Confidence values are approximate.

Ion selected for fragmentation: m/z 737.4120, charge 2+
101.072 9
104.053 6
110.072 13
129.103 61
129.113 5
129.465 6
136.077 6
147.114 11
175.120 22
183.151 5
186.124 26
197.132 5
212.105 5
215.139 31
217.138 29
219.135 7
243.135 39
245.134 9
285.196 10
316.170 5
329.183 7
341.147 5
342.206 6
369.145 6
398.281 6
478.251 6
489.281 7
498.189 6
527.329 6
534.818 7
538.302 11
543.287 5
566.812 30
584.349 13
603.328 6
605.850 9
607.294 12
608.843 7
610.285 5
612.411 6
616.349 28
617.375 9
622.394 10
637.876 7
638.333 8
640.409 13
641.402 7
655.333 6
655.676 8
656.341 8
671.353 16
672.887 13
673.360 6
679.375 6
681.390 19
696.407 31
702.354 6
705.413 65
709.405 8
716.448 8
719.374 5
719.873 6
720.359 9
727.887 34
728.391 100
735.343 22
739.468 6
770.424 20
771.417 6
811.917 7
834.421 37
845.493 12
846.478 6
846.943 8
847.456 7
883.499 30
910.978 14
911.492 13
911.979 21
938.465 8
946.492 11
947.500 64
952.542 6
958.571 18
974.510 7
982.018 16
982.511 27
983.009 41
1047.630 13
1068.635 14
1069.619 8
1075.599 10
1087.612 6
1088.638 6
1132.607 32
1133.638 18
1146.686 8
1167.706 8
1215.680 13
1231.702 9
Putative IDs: {"ELVGKLVQEM[+15.9949]GVR": "confident"}
Mods: oxidation on M10; Molecular formula: C63H112N18O20S; Cleavages seen: 10 of 12; Measured neutral mass: 1472.809 Da; Peptide ends: one end was not made by the enzyme; Order taken from the database: M10-V12
Annotation: 101.072 [imm Q], 104.053 [imm M], 129.113 [imm R], 175.120 [y1], 215.139 [a2], 243.135 [b2], 285.196 [int VGK], 342.206 [b3], 398.281 [int LVGK], 478.251 [y4], 527.329 [b5], 534.818 [y10-CH4SO++], 538.302 [y9++], 566.812 [y10++], 584.349 [y11-CH4SO++], 607.294 [y5], 612.411 [a6], 616.349 [y11++], 622.394 [b6-H2O], 640.409 [b6], 671.353 [y6-CH4SO], 672.887 [y12++], 705.413 [prec-CH4SO++], 728.391 [prec-H2O++], 735.343 [y6], 739.468 [b7], 770.424 [y7-CH4SO], 834.421 [y7], 883.499 [y8-CH4SO], 947.500 [y8], 1075.599 [y9], 1132.607 [y10], 1231.702 [y11]

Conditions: The sample was prepared from Desulfofundulus sp. TPOSR. Sample details: strain: TPOSR (DSM 110707); genome: GCF_011393055.1; material: cells; treatment: lactate (20 mM) as electron donor; time: mid-exponential phase. The protease used was trypsin. Measured on Orbitrap Exploris 480 (HCD).